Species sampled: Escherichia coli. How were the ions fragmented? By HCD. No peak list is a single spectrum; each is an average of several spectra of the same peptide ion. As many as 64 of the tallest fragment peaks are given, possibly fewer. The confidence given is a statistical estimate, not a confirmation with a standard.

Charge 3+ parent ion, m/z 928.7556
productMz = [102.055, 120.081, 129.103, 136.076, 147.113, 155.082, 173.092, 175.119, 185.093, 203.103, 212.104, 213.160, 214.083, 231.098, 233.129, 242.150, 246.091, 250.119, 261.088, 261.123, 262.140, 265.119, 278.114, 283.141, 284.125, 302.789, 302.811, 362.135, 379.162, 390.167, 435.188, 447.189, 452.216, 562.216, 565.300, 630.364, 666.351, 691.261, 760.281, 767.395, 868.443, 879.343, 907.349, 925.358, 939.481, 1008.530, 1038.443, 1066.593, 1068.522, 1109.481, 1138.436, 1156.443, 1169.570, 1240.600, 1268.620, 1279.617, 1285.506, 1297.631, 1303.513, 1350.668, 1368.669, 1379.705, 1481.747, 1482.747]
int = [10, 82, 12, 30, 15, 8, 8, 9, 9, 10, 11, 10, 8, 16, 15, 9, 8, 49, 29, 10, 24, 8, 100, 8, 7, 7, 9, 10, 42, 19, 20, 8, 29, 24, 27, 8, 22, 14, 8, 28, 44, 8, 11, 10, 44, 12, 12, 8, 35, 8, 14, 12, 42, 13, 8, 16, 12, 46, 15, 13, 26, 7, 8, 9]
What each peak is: 147.113 y_1, 262.140 y_2, 452.216 y_3, 565.300 y_4, 666.351 y_5, 767.395 y_6, 868.443 y_7, 939.481 y_8, 1068.522 y_9, 1169.570 y_10, 1240.600 y_11, 1297.631 y_12, 1368.669 y_13, 1481.747 y_14, 278.114 b_2, 379.162 b_3, 1156.443 b_10, 1303.513 b_11, 129.103 y_1-H2O, 435.188 y_3-NH3, 1279.617 y_12-H2O, 1350.668 y_13-H2O, 261.088 b_2-NH3, 362.135 b_3-NH3, 1138.436 b_10-H2O, 1285.506 b_11-H2O, 250.119 a_2, 155.082 int AT-H2O, 173.092 int AT, 185.093 int TT-H2O, 203.103 int TT, 231.098 int TE, 233.129 int PY-CO, 242.150 int LAG, 261.123 int PY, 265.119 int YT, 390.167 int PYE, 447.189 int PYEG, 562.216 int PYEGD, 691.261 int PYEGDE, 102.055 Imm-E, 120.081 Imm-F, 136.076 Imm-Y, 1482.747 y_14 iso1
Match: NYTPYEGDESFLAGATEATTTLW(kyn)DK
Reliability: 0.99
Could also be: none in contention
PTMs: oxidation to kynurenine on W23
Bond coverage: 17 of 24
From protein: Formate acetyltransferase 1 (pflB, P09373)
Taxon: Escherichia coli